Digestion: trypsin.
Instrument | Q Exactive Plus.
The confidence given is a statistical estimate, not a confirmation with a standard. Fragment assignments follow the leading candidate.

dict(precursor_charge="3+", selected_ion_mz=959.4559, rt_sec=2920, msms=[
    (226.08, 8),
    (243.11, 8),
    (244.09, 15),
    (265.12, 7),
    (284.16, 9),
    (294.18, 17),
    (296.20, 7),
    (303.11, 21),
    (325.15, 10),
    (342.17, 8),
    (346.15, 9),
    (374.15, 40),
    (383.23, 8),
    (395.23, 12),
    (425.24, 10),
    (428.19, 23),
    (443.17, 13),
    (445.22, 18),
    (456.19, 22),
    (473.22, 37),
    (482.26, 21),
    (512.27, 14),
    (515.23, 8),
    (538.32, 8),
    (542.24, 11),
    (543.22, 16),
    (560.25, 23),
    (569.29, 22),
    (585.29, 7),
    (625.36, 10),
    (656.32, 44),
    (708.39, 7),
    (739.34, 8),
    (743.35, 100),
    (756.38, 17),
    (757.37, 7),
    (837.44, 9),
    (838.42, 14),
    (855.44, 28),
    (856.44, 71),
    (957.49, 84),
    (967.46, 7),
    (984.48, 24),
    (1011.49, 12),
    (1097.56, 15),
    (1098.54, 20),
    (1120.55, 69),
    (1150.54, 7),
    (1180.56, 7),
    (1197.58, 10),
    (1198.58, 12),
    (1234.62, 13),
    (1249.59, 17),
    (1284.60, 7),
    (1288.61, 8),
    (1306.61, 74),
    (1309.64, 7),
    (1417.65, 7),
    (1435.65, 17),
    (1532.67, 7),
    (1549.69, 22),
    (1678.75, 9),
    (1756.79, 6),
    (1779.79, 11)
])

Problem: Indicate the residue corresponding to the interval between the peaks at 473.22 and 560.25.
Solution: The two peaks differ by 87.03; this matches serine (S), residue mass 87.03.

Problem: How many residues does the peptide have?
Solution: Number of residues: 27.

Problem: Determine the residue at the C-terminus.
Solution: K, lysine.

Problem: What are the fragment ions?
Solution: 226.08 [internal EN-H2O], 243.11 [internal GNA], 244.09 [internal EN], 265.12 [internal YT], 284.16 [internal VSP], 294.18 [y2], 296.20 [internal PVV], 303.11 [b3], 346.15 [a4], 374.15 [b4], 383.23 [internal VSPV], 395.23 [y3], 425.24 [internal PVVE], 445.22 [a5], 456.19 [b5-NH3], 473.22 [b5], 482.26 [y4], 538.32 [internal PVVEL], 542.24 [b6-H2O], 543.22 [b6-NH3], 560.25 [b6], 569.29 [y5], 656.32 [y6], 739.34 [b8-NH3], 743.35 [y7], 756.38 [b8], 855.44 [b9], 856.44 [y8], 957.49 [y9], 967.46 [b10-NH3], 984.48 [b10], 1097.56 [b11], 1120.55 [y10], 1150.54 [y21-NH3^2+], 1249.59 [y11], 1288.61 [y12-H2O], 1306.61 [y12], 1309.64 [b13-H2O], 1417.65 [y13-H2O], 1435.65 [y13], 1532.67 [y14-NH3], 1549.69 [y14], 1678.75 [y15], 1779.79 [y16]

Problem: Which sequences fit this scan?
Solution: MGNAVSPVVELTENEGEYTLSSSSTFK (very high)